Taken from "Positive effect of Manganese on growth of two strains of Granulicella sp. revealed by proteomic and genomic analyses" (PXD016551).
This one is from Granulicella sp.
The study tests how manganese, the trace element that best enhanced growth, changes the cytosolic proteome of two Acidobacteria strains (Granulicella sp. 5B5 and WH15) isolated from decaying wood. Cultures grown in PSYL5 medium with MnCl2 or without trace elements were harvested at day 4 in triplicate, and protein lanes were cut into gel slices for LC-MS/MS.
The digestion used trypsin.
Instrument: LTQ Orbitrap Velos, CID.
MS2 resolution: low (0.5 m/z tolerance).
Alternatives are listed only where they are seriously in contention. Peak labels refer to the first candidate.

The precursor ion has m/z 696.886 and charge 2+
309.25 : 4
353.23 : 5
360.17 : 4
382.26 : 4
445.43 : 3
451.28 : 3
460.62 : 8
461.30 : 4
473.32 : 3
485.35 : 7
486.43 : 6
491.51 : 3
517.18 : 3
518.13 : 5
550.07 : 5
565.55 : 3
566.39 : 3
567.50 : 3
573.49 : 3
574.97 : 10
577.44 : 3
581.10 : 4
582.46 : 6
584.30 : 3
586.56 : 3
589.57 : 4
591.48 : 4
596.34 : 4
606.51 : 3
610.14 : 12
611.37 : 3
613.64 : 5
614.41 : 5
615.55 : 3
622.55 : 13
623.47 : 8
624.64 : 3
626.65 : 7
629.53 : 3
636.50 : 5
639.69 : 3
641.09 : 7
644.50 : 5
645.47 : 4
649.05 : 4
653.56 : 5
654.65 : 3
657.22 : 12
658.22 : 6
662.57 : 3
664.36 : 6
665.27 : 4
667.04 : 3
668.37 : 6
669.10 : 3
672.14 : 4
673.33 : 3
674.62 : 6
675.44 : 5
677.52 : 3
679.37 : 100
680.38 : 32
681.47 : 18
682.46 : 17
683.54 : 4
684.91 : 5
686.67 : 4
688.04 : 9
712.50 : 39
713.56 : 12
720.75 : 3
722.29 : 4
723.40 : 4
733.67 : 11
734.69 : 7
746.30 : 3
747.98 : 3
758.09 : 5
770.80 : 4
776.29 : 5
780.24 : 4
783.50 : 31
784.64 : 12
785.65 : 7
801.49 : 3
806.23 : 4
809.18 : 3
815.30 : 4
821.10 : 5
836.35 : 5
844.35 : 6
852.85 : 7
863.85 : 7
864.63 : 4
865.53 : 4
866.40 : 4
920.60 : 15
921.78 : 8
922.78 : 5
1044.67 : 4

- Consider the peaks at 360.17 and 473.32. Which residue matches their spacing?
  A residue mass of 113.08, that of leucine or isoleucine (L/I), matches the observed gap of 113.15.

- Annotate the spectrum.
  * 486.43 = y4+
* 712.50 = y6+
* 783.50 = y7+
* 920.60 = y8+
* 574.97 = y10++
* 360.17 = b3+
* 473.32 = b4+
* 688.04 = precursor-H2O++
* 713.56 = y6+ M+1
* 784.64 = y7+ M+1
* 921.78 = y8+ M+1

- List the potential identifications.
  #1 LMDLHAPEVIVR: 98%